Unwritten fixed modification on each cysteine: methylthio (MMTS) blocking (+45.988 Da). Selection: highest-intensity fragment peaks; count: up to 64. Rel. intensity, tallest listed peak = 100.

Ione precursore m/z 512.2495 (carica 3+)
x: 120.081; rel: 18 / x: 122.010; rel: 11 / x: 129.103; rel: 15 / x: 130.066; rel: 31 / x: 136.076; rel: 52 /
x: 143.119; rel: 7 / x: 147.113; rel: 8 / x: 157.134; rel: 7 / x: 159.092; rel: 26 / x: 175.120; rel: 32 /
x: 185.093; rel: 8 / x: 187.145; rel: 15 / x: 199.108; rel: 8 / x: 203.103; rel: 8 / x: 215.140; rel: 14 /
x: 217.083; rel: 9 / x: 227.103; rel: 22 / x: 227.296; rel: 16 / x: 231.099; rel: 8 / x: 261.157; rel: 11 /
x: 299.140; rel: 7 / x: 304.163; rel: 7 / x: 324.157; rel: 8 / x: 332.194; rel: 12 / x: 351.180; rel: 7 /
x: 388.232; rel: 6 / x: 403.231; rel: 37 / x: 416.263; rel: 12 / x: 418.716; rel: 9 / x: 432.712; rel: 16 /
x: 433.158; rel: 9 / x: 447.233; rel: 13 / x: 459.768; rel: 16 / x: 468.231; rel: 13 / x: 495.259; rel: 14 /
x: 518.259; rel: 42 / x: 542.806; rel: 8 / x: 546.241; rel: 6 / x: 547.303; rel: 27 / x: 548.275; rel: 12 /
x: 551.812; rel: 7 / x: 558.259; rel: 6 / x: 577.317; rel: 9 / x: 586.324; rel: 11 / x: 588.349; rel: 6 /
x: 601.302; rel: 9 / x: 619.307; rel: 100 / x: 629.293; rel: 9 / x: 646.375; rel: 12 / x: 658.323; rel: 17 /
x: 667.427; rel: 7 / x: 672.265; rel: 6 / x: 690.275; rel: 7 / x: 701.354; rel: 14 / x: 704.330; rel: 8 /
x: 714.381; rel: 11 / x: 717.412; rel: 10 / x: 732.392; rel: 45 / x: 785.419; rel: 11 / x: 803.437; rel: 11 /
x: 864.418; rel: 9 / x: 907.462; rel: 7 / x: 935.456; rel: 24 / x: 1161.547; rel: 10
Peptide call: ITESDWALTDVER
ID confidence: very high
Elemental formula: C66H103N17O25
Theoretical neutral mass: 1533.7311 Da
Precursor mass error: -2.9 ppm
Explained intensity: 39%
Precursor neutral mass: 1533.727 Da
Order taken from the database: I1-T2, E3-D5, W6-A7
Peak assignments: 175.120 is y1 +R; 304.163 is y2 +E; 403.231 is y3 +V; 518.259 is y4 +D; 619.307 is y5 +T; 732.392 is y6 +L; 495.259 is y8^2+ +WA; 215.140 is b2 +IT; 546.241 is b5 +ESD; 601.302 is y5-18; 714.381 is y6-18; 785.419 is y7-18; 187.145 is a2; 433.158 is TESD internal; 159.092 is imm. W

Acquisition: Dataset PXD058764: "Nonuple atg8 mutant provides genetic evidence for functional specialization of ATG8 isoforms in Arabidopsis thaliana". Sampled organism(s): Arabidopsis thaliana. Sample conditions: strain: Col-0; material: seedlings, 7-day-old; extract: streptavidin pull-down of biotinylated proteins, on-bead trypsin digest. Protease used: trypsin. The instrument was Orbitrap Exploris 480, and the fragmentation method was HCD.